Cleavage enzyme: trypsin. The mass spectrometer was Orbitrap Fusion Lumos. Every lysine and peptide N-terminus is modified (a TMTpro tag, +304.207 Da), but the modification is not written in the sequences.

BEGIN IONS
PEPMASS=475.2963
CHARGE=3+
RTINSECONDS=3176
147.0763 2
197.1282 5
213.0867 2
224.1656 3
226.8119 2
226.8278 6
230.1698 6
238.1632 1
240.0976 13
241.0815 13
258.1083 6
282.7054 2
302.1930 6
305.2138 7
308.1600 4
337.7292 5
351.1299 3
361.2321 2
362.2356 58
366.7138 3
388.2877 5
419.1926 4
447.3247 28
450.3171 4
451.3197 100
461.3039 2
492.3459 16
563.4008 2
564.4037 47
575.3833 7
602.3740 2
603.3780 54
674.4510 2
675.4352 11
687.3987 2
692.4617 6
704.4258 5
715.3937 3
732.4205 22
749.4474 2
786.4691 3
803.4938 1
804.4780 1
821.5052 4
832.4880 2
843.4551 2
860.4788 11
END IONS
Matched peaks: y1 +K at 451.3197, y2 +L at 564.4037, y2^2 at 282.7054, y3 +Q at 692.4617, y4 +E at 821.5052, b1 +G at 362.2356, b3 +IQ at 603.3780, b4 +E at 732.4205, b5 +Q at 860.4788, y3-H2O at 674.4510, y3-NH3 at 675.4352, y4-H2O at 803.4938, y4-NH3 at 804.4780, b4-NH3 at 715.3937, b5-NH3 at 843.4551, a2 at 447.3247, a3 at 575.3833, a4 at 704.4258, a5 at 832.4880, internal QE-H2O at 240.0976, internal QE at 258.1083, tag ion at 305.2138
Top candidate: GIQEQLK, confident
PTMs: only the fixed ones
Precursor mass error: -1.5 ppm
Matched intensity: 79%
Bonds covered: 5 of 6
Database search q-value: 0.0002
Neutral mass: 1422.867 Da